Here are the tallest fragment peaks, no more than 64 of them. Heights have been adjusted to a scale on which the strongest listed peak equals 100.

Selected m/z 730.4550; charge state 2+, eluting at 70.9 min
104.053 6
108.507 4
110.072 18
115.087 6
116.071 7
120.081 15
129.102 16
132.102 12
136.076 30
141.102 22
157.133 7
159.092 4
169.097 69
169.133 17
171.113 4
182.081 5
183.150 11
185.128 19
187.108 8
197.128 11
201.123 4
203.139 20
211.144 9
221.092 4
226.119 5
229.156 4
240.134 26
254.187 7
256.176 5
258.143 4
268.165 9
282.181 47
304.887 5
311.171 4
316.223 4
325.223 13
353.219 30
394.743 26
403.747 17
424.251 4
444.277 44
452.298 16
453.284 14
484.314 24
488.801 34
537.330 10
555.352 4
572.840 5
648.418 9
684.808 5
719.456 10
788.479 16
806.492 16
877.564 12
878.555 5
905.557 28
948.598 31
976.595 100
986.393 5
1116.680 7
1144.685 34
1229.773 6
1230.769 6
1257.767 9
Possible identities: {"RVPVPVASVAPALAL": "near certain, 99%"}
Theoretical neutral mass: 1458.8922 Da
Precursor error: +2.2 ppm
Bond coverage: 11 of 14
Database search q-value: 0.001
Protein match: Uncharacterized protein (HERILL_LOCUS8358, A0A7R8URQ8)
Taxon: Hermetia illucens
Observed mass: 1458.895 Da
Order not fixed by the main ion series: R1-V2, P3-V4, P5-V6
Explained peaks: 132.102 (y1+), 141.102 (AP-CO internal), 169.097 (AP internal), 169.133 (VP-CO internal), 171.113 (VA internal), 185.128 (y2-H2O+), 187.108 (SV internal), 197.128 (VP internal), 203.139 (y2+), 240.134 (APA internal), 256.176 (b2+), 258.143 (VAS internal), 268.165 (PVA internal), 282.181 (PAL internal), 316.223 (y3+), 353.219 (APAL internal), 394.743 (b8-H2O++), 403.747 (b8++), 444.277 (b9-H2O++), 452.298 (b4+), 453.284 (b9++), 484.314 (y5+), 488.801 (b10++), 537.330 (b11++), 555.352 (y6+), 572.840 (b12++), 648.418 (b6+), 719.456 (b7+), 788.479 (b8-H2O+), 806.492 (b8+), 877.564 (a9+), 905.557 (b9+), 948.598 (a10+), 976.595 (b10+), 1144.685 (b12+), 1229.773 (a13+), 1230.769 (a13+ isotope), 1257.767 (b13+)

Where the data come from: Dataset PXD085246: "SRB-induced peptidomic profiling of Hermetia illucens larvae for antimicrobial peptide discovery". Organism of origin: Hermetia illucens. The sample: material: whole larvae; time: fifth-instar larvae, 24 h after challenge; treatment: untreated control; extract: 8 M urea lysate, ultrafiltration filtrate (peptides). Enzyme: none (no digestion step). Spectra were acquired by HCD fragmentation; the instrument was Q Exactive HF-X.